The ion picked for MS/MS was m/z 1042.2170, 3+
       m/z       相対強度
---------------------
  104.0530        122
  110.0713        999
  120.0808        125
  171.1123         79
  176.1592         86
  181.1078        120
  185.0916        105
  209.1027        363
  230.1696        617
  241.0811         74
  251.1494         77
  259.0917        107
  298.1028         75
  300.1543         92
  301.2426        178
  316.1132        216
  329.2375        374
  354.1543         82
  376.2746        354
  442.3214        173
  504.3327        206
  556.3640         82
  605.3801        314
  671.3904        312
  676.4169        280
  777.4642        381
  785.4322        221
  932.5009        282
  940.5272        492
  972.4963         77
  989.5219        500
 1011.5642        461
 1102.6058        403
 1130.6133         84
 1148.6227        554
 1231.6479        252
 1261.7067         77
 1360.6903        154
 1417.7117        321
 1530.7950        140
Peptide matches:
* (+229.16)-VINDNFGLEEGLMTTIHAYTATQK(+229.16) (99%)
PTMs: a TMT 6/10/11-plex tag on the N-terminus and a TMT 6/10/11-plex tag on K24
Formula: C133[13C]8H224N32[15N]2O43S
Monoisotopic mass: 3123.6316 Da
Precursor mass error: -0.8 ppm
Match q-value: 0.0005
Protein match: Glyceraldehyde-3-phosphate dehydrogenase (NEMVEDRAFT_v1g243086, A7S5Y2)
Assigned peaks: y1 (376.27), y2 (504.33), y3 (605.38), y4 (676.42), y5 (777.46), y6 (940.53), y7 (1011.56), y8 (1148.62), y9 (1261.71), b1 (329.24), b2 (442.32), b3 (556.36), b4 (671.39), b5 (785.43), b6 (932.50), b7 (989.52), b8 (1102.61), b9 (1231.65), b10 (1360.69), b11 (1417.71), b12 (1530.80), y8-H2O (1130.61), b7-NH3 (972.50), a1 (301.24), GL internal (171.11), HA-CO internal (181.11), HA internal (209.10), EE-H2O internal (241.08), IH internal (251.15), EE internal (259.09), EEG-H2O internal (298.10), GLE internal (300.15), EEG internal (316.11), imm. M (104.05), imm. H (110.07), imm. F (120.08), intact tag (230.17)

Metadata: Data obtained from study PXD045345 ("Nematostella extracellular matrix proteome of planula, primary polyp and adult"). Sample source (organism): Nematostella vectensis. Proteins were proteolysed with trypsin. These spectra were measured on Q Exactive.